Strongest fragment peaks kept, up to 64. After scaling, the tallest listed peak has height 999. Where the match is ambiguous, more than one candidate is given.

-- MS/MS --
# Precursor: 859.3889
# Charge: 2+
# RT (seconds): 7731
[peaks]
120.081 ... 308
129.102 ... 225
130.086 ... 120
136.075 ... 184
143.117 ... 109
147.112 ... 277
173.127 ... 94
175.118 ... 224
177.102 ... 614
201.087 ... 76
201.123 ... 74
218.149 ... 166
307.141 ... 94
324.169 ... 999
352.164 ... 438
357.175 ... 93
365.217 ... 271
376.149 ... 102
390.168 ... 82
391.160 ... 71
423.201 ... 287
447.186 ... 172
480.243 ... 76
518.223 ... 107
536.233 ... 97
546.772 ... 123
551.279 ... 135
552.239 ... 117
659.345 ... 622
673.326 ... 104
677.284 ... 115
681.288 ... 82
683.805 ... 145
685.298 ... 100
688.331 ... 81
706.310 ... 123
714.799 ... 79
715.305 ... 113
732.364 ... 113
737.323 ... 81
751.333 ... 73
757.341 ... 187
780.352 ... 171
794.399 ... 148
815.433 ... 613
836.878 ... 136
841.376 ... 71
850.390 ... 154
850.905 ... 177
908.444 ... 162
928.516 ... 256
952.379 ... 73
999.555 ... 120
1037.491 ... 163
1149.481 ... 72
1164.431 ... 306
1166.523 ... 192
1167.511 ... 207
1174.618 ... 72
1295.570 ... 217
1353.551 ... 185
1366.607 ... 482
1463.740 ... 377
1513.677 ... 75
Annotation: 147.112 y1 +K | 218.149 y2 +A | 365.217 y3 +F | 480.243 y4 +D | 551.279 y5 +A | 780.352 y7 +ND | 908.444 y8 +K | 1037.491 y9 +E | 1166.523 y10 +E | 1295.570 y11 +E | 1366.607 y12 +A | 683.805 y12++ | 1513.677 y13 +F | 757.341 y13++ | 352.164 b2 +(cam)-FF | 423.201 b3 +A | 552.239 b4 +E | 681.288 b5 +E | 1353.551 b11 | 677.284 b11++ | 129.102 y1-H2O | 130.086 y1-NH3 | 201.123 y2-NH3 | 518.223 b8-NH3++ | 1149.481 b9-H2O | 177.102 a1 | 324.169 a2 | 201.087 internal AE | 120.081 Imm-F
Best hit: (cam)-FFAEEEKNDADFAK
Confidence: 80%

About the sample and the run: Digestion of the proteins employed trypsin. Instrument used: Q Exactive. Fragmentation used: HCD.